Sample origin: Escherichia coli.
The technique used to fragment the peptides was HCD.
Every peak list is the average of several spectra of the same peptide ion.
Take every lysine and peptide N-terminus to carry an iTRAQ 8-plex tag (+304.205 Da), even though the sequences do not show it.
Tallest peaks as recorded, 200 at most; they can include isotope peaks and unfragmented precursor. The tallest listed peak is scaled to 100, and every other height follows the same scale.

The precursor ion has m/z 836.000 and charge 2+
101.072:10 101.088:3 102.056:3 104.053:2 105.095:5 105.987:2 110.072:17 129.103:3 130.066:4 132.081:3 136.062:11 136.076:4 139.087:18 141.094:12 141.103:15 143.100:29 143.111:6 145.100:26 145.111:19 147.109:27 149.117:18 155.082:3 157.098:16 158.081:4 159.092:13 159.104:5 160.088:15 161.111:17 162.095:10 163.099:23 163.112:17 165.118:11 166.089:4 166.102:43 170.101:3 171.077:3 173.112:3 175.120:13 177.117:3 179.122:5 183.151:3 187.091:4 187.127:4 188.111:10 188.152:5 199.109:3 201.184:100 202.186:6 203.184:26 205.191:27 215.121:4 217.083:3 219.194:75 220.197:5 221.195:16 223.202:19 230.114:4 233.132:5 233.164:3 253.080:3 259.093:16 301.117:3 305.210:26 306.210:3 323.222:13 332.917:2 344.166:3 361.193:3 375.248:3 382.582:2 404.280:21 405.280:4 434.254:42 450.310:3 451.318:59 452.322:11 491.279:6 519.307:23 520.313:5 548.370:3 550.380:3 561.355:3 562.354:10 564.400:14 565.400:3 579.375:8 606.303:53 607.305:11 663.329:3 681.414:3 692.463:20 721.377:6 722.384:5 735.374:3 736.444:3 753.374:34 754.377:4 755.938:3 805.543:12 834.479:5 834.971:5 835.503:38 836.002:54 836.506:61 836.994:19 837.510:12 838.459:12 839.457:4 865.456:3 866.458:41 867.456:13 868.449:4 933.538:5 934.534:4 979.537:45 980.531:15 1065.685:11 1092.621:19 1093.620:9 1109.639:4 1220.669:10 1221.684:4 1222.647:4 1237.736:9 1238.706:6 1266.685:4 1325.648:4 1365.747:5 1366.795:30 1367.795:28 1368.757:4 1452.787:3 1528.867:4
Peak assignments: Q immonium = 101.072; E immonium = 102.056; cleaved tag = 305.210; cleaved tag 13C = 306.210; b1 = 434.254; y1 = 451.318; y1 13C = 452.322; b2 = 491.279; y2-NH3 = 562.354; y2 = 579.375; b3 = 606.303; b3 13C = 607.305; y3 = 692.463; b4 = 753.374; b4 13C = 754.377; y4 = 805.543; p^2+ = 836.002; p^2+ 13C = 836.506; p^2+ 13C2 = 836.994; a5 = 838.459; a5 13C = 839.457; b5 = 866.458; b5 13C = 867.456; b5 13C2 = 868.449; b6 = 979.537; b6 13C = 980.531; y6 = 1065.685; b7 = 1092.621; b7 13C = 1093.620; b8 = 1220.669; b8 13C = 1221.684; y8 = 1237.736
Interpretation: EGDFLLLQK, 99%
Theoretical neutral mass: 1669.9864 Da; Intensity explained: 37%; Protein: Bifunctional riboflavin kinase/FMN adenylyltransferase (ribF, P0AG40); Position in protein: 134-142; Species: Escherichia coli